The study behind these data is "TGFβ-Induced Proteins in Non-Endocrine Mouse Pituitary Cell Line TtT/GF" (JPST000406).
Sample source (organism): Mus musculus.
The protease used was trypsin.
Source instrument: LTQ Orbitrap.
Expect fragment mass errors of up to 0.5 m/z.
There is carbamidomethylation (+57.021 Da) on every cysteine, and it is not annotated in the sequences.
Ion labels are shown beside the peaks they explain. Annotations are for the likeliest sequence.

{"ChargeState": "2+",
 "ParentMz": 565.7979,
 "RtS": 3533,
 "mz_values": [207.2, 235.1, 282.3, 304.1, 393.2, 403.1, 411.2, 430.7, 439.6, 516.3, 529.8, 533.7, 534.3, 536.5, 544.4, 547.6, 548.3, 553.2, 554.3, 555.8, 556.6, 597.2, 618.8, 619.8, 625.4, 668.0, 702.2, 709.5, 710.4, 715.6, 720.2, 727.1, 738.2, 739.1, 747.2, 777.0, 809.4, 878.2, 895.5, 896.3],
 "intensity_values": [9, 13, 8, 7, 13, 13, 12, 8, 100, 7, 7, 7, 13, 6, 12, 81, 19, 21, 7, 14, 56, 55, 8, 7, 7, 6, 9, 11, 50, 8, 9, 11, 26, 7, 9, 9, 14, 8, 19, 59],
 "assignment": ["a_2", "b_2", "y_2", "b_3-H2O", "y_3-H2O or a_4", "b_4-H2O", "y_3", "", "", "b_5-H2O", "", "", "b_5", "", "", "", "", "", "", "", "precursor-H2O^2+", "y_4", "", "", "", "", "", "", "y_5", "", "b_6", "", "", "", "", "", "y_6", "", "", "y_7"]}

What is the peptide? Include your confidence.
#1 FSSVLWEEK(+6.02) (0.99)